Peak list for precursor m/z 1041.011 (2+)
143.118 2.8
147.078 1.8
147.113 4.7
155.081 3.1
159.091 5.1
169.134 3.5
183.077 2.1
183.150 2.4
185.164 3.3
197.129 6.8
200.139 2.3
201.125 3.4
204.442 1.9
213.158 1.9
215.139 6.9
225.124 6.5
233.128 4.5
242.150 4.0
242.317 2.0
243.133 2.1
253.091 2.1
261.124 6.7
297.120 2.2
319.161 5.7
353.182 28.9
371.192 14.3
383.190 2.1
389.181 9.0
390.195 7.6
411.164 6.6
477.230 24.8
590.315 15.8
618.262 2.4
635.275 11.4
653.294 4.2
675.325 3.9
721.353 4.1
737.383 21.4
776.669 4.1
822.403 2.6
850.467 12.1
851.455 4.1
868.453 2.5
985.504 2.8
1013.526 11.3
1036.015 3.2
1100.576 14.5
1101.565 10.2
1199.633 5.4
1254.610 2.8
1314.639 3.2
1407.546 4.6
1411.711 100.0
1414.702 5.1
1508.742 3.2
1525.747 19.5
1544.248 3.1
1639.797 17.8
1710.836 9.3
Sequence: ELQANNPDVSYLFLSAD[Carbamidomethyl]K - good, 90%
Modified residues: carbamidomethylation on D17 | Formula: C92H141N23O32 | Calculated mass: 2080.0113 Da | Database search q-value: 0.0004 | Neutral mass: 2080.007 Da
Assignments:
* 147.113 = y1
* 319.161 = y2
* 390.195 = y3
* 477.230 = y4
* 590.315 = y5
* 737.383 = y6
* 850.467 = y7
* 1013.526 = y8
* 1199.633 = y10
* 1411.711 = y12
* 1525.747 = y13
* 1639.797 = y14
* 1710.836 = y15
* 243.133 = b2
* 371.192 = b3
* 1508.742 = y13-NH3
* 225.124 = b2-H2O
* 353.182 = b3-H2O
* 653.294 = b6-NH3
* 215.139 = a2
* 201.125 = internal-LS
* 242.150 = internal-LQ

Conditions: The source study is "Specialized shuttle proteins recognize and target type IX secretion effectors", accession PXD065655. Sample from Flavobacterium johnsoniae. Sample conditions: strain: CJ1827 (streptomycin-resistant derivative of ATCC 17061); material: cell lysate; medium: Casitone Yeast Extract (CYE); extract: anti-GFP co-immunoprecipitation after DSSO cross-linking. Protease used: trypsin. Data were collected on Q Exactive Plus. Where isotope peaks gave a fragment's charge, it was converted to its singly charged m/z.